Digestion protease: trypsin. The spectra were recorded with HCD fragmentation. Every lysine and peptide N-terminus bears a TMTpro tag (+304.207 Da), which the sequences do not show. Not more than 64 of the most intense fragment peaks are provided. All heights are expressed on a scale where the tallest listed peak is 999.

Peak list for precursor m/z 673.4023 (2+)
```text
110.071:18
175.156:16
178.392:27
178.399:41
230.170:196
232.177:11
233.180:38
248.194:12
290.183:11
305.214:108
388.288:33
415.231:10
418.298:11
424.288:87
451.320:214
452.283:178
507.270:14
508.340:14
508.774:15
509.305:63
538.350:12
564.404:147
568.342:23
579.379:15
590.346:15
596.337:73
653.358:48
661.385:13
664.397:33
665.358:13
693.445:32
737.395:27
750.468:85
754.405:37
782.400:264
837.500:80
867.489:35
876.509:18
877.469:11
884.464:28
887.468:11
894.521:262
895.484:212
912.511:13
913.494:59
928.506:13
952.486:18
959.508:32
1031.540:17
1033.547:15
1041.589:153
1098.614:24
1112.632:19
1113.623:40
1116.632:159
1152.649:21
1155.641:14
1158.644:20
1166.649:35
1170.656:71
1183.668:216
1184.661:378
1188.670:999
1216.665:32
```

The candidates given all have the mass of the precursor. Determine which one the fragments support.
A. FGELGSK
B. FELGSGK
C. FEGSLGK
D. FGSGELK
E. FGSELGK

Candidate D: FGSGELK. The b and y ions that match come to 7 for A, 5 for B, 5 for C, 12 for D and 9 for E.

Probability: 0.99
Peak annotations:
451.320,y1
564.404,y2
693.445,y3
750.468,y4
837.500,y5
894.521,y6
452.283,b1
509.305,b2
596.337,b3
653.358,b4
782.400,b5
895.484,b6
876.509,y6-H2O
877.469,b6-H2O
424.288,a1
568.342,a3
754.405,a5
867.489,a6
664.397,precursor-H2O^2+
305.214,tag ion